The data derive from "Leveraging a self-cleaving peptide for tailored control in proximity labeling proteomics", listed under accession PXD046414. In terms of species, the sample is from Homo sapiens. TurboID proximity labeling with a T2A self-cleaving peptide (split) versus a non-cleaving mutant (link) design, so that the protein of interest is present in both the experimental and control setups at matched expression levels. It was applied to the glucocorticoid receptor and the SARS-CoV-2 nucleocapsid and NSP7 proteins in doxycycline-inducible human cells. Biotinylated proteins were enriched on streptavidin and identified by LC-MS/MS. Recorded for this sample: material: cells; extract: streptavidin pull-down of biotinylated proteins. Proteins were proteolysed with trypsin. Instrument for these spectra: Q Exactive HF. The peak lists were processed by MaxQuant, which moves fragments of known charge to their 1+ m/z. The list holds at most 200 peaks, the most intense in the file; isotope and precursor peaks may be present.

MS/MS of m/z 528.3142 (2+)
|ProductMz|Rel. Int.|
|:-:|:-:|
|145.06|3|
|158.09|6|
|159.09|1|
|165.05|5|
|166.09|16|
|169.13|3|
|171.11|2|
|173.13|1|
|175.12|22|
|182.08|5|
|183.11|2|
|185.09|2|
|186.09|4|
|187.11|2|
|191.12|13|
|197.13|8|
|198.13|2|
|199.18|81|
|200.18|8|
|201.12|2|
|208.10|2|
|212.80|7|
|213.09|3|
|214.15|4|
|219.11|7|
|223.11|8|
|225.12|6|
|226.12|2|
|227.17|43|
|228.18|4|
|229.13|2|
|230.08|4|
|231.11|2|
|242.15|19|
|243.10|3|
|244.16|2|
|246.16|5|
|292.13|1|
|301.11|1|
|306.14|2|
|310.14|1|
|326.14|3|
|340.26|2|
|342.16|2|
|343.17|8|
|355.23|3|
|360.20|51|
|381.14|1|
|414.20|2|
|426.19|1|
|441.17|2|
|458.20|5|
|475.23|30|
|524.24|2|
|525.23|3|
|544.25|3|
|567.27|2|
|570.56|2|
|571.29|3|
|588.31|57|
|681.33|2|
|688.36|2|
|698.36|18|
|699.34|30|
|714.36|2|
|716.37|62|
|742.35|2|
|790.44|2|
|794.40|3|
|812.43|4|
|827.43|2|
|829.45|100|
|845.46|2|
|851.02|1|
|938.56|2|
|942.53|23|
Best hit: ILLQIDNAR, 85% or LLLQIDNAR, 15%
Leucine and isoleucine cannot be told apart here.
Theoretical neutral mass: 1054.6135 Da
Precursor error: +0.3 ppm
Intensity explained: 80%
Bonds covered: 8 of 8
Residues whose order the peaks leave open: none
Peak labels for the first candidate: y1 at 175.12 | y2 at 246.16 | y3 at 360.20 | y4 at 475.23 | y5 at 588.31 | y6 at 716.37 | y7 at 829.45 | y8 at 942.53 | b2 at 227.17 | b3 at 340.26 | y1-NH3 at 158.09 | y2-NH3 at 229.13 | y3-NH3 at 343.17 | y4-NH3 at 458.20 | y5-NH3 at 571.29 | y6-H2O at 698.36 | y6-NH3 at 699.34 | y7-NH3 at 812.43 | a2 at 199.18 | int NA at 186.09 | int LQ-CO at 214.15 | int DN at 230.08 | int LQ at 242.15 | int DNA at 301.11 | int LLQ at 355.23 | int IDNA at 414.20 | a2 13C at 200.18 | b2 13C at 228.18